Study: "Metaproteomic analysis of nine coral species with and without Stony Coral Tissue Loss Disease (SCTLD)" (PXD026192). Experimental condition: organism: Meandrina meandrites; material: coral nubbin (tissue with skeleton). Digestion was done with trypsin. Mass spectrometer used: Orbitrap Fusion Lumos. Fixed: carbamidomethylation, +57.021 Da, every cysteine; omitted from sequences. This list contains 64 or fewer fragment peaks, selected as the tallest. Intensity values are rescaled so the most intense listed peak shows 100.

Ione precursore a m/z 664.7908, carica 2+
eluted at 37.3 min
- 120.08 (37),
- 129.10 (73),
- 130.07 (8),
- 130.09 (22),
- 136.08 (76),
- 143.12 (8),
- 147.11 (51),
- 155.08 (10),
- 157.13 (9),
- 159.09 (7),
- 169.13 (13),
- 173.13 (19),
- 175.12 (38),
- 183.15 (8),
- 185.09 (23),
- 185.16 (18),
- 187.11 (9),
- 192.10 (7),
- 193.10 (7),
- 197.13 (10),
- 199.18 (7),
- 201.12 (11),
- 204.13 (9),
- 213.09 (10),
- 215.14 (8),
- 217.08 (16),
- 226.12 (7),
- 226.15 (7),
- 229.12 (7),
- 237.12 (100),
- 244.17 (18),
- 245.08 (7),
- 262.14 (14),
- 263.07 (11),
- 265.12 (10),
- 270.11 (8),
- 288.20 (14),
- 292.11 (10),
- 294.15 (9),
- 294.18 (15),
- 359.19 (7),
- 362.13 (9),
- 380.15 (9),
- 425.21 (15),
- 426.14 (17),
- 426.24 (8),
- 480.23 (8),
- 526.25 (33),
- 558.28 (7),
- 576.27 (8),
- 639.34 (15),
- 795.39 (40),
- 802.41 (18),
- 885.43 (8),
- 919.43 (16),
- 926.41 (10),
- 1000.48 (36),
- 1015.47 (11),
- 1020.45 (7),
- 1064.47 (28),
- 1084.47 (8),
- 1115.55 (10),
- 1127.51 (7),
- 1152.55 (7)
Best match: TYDM(+15.99)YITYDK (confidence 0.99)
Monoisotopic mass: 1327.5642 Da | Precursor error: +2.1 ppm | Backbone bonds with an ion: 8 of 9 | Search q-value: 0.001
Fragment ions:
y1+ 147.11
y2+ 262.14
y3+ 425.21
y4+ 526.25
y5+ 639.34
y6+ 802.41
y8+ 1064.47
b2+ 265.12
b3+ 380.15
y1-H2O+ 129.10
y1-NH3+ 130.09
b3-H2O+ 362.13
a2+ 237.12
YDM(+15.99) internal 426.14
imm(Y) 136.08